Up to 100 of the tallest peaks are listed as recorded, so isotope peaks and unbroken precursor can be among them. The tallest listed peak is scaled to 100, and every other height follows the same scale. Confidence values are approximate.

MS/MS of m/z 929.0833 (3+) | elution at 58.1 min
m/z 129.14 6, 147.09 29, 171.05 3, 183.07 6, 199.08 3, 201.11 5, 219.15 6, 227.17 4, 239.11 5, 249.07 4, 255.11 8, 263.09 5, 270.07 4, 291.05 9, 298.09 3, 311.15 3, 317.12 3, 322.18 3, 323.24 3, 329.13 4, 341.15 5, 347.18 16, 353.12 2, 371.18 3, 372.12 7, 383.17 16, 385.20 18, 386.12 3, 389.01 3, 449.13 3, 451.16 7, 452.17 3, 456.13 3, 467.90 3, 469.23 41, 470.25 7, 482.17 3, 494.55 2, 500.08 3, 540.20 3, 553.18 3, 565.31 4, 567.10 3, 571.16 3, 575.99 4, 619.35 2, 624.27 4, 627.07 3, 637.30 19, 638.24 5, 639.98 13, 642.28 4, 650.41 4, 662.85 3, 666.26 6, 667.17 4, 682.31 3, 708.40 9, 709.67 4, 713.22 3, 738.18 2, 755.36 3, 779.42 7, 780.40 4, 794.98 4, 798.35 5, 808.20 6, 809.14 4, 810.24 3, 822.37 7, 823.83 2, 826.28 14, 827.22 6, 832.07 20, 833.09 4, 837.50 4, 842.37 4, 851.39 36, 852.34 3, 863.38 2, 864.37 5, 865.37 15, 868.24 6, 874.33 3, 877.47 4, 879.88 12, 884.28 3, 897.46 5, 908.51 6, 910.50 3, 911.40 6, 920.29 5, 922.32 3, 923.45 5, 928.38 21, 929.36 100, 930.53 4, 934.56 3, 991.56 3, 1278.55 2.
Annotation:
m/z 147.09: y1
m/z 322.18: b3
m/z 372.12: y3
m/z 451.16: b4
m/z 469.23: y4
m/z 470.25: y4 iso1
m/z 540.20: y5
m/z 565.31: b5
m/z 619.35: y6-18
m/z 637.30: y6
m/z 639.98: y13^2
m/z 666.26: b6
m/z 708.40: y7
m/z 779.42: y8
m/z 780.40: y8 iso1
m/z 798.35: a7
m/z 808.20: b7-18
m/z 822.37: b16-18^2
m/z 826.28: b7
m/z 827.22: b7 iso1
m/z 832.07: y17^2
m/z 908.51: y9
m/z 1278.55: y13
Suggested sequence: IAHENTC[Carbamidomethyl]PEAPGDDPGSEEAAPAPPQK 0.99
Precursor error: -0.6 ppm | Share of listed intensity explained: 31% | Source protein: Probable ATP-dependent RNA helicase DHX34 (Dhx34, Q9DBV3) | Location: 1087-1113 | Species: Mus musculus

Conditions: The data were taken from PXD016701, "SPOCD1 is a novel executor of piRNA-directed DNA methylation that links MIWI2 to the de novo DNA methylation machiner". The sample derives from Mus musculus. Recorded for this sample: material: foetal testis; time: embryonic day 16.5; genotype: Spocd1 HA-tagged (Spocd1HA/+); treatment: benzonase; extract: anti-HA immunoprecipitation. Protease for the digest: trypsin. Instrument: Orbitrap Fusion Lumos (fragmentation by HCD). The fragment scans are low resolution (about ±0.5 m/z).